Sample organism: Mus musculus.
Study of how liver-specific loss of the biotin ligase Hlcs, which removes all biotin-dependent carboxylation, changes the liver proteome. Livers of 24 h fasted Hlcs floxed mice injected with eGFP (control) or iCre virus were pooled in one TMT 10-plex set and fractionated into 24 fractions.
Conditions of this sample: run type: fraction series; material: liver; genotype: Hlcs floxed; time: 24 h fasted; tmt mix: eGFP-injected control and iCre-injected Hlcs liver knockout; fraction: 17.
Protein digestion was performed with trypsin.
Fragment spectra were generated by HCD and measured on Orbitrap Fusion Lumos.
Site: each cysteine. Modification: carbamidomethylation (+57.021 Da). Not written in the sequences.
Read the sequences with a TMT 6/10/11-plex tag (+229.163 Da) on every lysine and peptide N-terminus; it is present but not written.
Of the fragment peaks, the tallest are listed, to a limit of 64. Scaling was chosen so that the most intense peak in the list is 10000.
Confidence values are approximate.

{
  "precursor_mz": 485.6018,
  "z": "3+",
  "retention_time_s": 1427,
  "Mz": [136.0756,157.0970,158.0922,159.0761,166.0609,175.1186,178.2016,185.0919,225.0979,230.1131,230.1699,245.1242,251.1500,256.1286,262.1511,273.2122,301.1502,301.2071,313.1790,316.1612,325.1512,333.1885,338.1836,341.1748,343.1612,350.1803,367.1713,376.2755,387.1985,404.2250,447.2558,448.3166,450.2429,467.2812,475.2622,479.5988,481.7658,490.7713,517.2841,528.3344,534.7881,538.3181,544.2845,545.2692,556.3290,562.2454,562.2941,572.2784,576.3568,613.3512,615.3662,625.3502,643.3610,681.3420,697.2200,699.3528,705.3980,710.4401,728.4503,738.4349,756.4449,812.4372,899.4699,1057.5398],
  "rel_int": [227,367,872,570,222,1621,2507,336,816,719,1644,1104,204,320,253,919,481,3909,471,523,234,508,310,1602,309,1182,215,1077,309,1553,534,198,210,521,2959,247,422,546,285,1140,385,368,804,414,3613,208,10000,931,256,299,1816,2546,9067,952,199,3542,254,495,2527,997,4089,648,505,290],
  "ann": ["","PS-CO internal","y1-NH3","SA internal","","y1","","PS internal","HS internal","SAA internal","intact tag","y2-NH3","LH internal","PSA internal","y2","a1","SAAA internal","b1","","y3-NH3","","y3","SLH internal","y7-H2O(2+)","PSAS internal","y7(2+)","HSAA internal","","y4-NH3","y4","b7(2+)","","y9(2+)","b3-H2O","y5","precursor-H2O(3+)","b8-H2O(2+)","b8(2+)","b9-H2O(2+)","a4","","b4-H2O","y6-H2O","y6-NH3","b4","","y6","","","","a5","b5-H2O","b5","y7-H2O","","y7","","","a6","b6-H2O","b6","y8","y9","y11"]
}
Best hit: APSASLHSAAASR (high, 99%)
Calculated monoisotopic mass: 1453.7840 Da | Precursor mass error: -0.3 ppm | From protein: Pseudokinase FAM20A (Fam20a, Q8CID3) | Position in protein: 50-62 | Taxon: Mus musculus | Observed mass: 1453.784 Da | Residues the ladder does not order: S3-A4